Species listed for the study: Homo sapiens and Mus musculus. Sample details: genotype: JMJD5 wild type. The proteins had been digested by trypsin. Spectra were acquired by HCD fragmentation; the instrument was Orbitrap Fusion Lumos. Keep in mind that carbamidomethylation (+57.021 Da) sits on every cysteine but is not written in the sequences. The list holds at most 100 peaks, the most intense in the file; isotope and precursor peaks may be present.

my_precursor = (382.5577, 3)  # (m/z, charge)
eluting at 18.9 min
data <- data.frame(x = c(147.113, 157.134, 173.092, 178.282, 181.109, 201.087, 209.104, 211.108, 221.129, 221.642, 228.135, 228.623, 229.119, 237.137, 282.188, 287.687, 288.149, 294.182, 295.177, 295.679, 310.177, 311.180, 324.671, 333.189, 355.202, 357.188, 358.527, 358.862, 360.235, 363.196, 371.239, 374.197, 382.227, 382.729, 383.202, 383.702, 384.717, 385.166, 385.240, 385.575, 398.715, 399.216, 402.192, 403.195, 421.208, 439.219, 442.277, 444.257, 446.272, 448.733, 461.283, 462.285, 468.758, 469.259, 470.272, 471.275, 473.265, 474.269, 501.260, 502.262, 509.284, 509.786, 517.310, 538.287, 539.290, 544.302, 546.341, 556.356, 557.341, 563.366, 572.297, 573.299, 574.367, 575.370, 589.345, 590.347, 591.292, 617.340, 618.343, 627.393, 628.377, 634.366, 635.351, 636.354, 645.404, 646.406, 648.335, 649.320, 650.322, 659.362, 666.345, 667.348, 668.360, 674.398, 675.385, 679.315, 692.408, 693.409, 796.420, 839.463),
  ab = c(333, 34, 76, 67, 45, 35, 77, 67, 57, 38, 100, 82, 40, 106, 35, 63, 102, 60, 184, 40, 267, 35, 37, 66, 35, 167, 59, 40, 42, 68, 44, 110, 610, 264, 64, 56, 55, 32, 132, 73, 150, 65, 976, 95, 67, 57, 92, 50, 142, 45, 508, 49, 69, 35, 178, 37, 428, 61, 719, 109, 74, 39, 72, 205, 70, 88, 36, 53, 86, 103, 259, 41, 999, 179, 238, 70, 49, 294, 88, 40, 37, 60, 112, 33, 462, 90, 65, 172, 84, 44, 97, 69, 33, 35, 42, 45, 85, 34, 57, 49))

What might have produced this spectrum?
RMNVALTRGK (0.99)

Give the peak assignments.
147.11 is y1, 360.24 is y3, 461.28 is y4, 574.37 is y5, 287.69 is y5 2+, 645.40 is y6, 288.15 is b2, 402.19 is b3, 501.26 is b4, 572.30 is b5, 444.26 is y4-NH3, 556.36 is y5-H2O, 557.34 is y5-NH3, 627.39 is y6-H2O, 628.38 is y6-NH3, 385.17 is b3-NH3, 384.72 is b7-H2O 2+, 374.20 is a3, 473.27 is a4, 544.30 is a5, 371.24 is LTR internal, 442.28 is ALTR internal, 403.20 is b3 13C, 462.29 is y4 13C, 474.27 is a4 13C, 502.26 is b4 13C, 573.30 is b5 13C, 575.37 is y5 13C, 646.41 is y6 13C

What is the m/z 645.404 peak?
The ion y6 accounts for m/z 645.404: the last 6 residues (ALTRGK), charge 1+.

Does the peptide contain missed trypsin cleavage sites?
missed=2; after R1 and R8.

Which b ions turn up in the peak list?
b2, b3, b4 and b5.